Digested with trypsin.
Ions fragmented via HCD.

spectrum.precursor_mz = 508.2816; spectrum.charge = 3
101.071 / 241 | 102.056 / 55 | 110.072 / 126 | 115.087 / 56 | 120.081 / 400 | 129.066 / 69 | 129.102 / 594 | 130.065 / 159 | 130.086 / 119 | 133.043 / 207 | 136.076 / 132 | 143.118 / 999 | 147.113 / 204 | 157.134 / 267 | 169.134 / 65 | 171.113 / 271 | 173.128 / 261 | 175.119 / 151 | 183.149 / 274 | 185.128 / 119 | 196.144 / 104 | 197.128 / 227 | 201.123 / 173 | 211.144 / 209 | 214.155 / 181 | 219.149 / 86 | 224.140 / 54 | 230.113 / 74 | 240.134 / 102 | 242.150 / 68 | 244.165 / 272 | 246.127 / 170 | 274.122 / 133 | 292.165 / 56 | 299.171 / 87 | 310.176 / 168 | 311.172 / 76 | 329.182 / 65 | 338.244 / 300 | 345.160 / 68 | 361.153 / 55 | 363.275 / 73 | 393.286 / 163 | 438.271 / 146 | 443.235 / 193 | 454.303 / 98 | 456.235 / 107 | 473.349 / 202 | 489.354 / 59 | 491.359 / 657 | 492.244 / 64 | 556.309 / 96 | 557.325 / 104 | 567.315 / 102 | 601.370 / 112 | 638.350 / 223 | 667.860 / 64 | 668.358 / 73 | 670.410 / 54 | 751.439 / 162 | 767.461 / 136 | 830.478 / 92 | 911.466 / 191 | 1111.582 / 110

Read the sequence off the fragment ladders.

With m/z 508.2816 and charge 3+, the precursor has a neutral mass of 1521.823 Da.

The y series goes from the C-terminus, and its starting value is water plus a proton (19.018):
y1 147.113: +128.095 = K
y2 310.176: +163.063 = Y
y3 438.271: +128.095 = K
y4 567.315: +129.044 = E
y5 638.350: +71.035 = A
y6 751.439: +113.089 = L/I
y7 911.466: +160.027 = C(+57.02)
y9 1111.582: +200.116 = a gap (could be L/I + S, or T + V, in either order)
From: last y ion; to: whole peptide (MH+); difference: 411.25 = residues left unassigned

b series (read from the N-terminus; start 1.007, a proton):
b2 171.113: +170.106 = a gap (could be A + V, or G + L/I, in either order)
b3 299.171: +128.058 = Q

Given the precursor mass, the b ion at 299.171 and the y ion at 1111.582 break bonds that are 113.08 apart: L/I

The steps fix <gap 170.106>QL<gap 200.116>C(cam)LAEKYK, where a mass stands for residues that they leave open. Any L could be I.

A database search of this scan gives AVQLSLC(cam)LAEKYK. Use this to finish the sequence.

Gap 170.106 -> AV (170.106)
Gap 200.116 -> SL (200.116)
The peptide's calculated mass is 1521.823 Da.

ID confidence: almost certain
Interpreted peaks: a(2) at 143.118 | y(1)-H2O at 129.102 | b(2) at 171.113 | immonium Q at 101.071 | y(5) at 638.350 | immonium C(cam) at 133.043 | y(1) at 147.113 | y(7) at 911.466 | y(2) at 310.176 | y(6) at 751.439 | y(3) at 438.271 | immonium Y at 136.076 | y(1)-NH3 at 130.086 | y(9) at 1111.582 | y(7)++ at 456.235 | y(4) at 567.315 | b(3) at 299.171 | internal-QLS-H2O at 311.172 | y(11)-NH3++ at 668.358 | internal-C(cam)LA at 345.160 | internal-QLS at 329.182 | y(11)-H2O++ at 667.860 | internal-AEKY at 492.244 | y(2)-H2O at 292.165 | immonium E at 102.056 | internal-SLC(cam) at 361.153